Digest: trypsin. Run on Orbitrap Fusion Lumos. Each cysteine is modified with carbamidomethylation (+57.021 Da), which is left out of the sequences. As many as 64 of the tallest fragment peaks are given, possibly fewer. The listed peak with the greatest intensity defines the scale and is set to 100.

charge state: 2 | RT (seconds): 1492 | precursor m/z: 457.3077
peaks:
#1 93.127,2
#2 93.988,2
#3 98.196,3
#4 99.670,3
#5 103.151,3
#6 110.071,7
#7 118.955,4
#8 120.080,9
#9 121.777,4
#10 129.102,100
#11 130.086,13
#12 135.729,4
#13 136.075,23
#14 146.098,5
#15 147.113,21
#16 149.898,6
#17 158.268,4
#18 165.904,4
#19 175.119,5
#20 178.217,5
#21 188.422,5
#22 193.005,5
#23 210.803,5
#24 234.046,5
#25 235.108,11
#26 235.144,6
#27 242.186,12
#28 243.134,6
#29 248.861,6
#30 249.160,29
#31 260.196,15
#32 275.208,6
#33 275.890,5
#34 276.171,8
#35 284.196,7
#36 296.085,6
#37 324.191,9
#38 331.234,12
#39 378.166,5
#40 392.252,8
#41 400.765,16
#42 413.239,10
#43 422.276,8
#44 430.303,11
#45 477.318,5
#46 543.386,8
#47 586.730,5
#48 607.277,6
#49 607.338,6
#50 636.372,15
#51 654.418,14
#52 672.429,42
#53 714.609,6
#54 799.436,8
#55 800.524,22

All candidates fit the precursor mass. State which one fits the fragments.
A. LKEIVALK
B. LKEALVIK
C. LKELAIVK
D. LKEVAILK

Answer: A
Matches among the b and y ions: 10 for A, 8 for B, 7 for C and 8 for D.

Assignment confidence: 0.99
Interpreted peaks:
ion	m/z
y1	147.11
y2	260.20
y3	331.23
y4	430.30
y5	543.39
y6	672.43
y7	800.52
y7++	400.77
b2	242.19
b6	654.42
y1-H2O	129.10
y1-NH3	130.09
y7-NH3++	392.25
internal IVA	284.20
internal EIVA	413.24